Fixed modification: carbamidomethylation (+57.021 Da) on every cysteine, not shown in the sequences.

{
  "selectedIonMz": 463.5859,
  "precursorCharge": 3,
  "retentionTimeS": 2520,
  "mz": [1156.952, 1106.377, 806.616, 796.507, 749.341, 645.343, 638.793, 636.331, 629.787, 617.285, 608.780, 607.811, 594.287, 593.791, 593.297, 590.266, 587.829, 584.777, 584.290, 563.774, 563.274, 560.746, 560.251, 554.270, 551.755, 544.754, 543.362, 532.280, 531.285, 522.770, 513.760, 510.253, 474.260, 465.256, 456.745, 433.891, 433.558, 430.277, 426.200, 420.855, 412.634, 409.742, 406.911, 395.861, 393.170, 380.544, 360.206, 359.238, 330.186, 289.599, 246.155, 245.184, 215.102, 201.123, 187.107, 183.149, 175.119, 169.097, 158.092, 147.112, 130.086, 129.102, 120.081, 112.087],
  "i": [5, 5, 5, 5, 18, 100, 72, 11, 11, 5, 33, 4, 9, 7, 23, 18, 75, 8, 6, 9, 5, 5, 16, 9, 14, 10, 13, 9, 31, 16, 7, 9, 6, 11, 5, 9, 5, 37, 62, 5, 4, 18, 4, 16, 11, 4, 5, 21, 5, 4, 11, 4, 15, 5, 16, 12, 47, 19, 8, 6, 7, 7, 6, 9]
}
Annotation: 112.087 (R-NH3 immonium), 158.092 (y1-NH3), 175.119 (y1), 187.107 (a2), 215.102 (b2), 246.155 (y2), 359.238 (y3), 430.277 (y4), 465.256 (y9-H2O²⁺), 474.260 (y9²⁺), 522.770 (y10-NH3²⁺), 531.285 (y10²⁺), 543.362 (y5), 587.829 (y11²⁺), 636.331 (y12-H2O²⁺), 645.343 (y12²⁺), 749.341 (b7), 796.507 (y8)
Peptide candidates:
1. VDINEVGPLALAR plus a sodium ion in place of a proton (+21.982 Da), site not determined 90%

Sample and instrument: This sample is of Salmo salar origin. The sample: material: blood serum. Cleavage enzyme: trypsin. Instrument = Q Exactive; fragmentation = HCD.